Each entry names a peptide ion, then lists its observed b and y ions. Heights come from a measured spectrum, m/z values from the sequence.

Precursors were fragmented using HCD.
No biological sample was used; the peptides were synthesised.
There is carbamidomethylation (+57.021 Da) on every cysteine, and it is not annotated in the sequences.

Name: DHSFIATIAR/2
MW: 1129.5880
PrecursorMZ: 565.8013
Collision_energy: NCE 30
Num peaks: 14
175.119 11 y1
246.156 2 y2
253.093 100 b2
340.125 23 b3
359.240 3 y3
460.288 7 y4
487.194 8 b4
508.288 14 y9++
531.325 30 y5
600.278 6 b5
644.409 33 y6
671.315 2 b6
791.477 48 y7
878.509 96 y8

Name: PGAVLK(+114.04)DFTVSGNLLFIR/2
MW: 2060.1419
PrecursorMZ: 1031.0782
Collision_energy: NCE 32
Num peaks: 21
155.081 7 b2
175.119 23 y1
226.119 49 b3
288.203 9 y2
325.187 59 b4
435.271 11 y3
438.271 20 b5
548.355 7 y4
680.409 23 b6
795.436 17 b7
832.504 17 y7
919.536 67 y8
942.504 12 b8
1018.604 33 y9
1043.552 8 b9
1119.652 53 y10
1142.620 10 b10
1266.720 56 y11
1381.747 100 y12
1623.885 46 y13
1736.969 23 y14

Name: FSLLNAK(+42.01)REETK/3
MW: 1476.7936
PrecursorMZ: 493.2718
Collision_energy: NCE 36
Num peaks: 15
147.113 35 y1
235.108 31 b2
248.160 56 y2
377.203 4 y3
452.248 17 y7++
506.246 2 y4
509.270 57 y8++
565.812 73 y9++
622.354 42 y10++
662.347 16 y5
665.870 55 y11++
832.452 28 y6
903.489 44 y7
1017.532 100 y8
1130.616 29 y9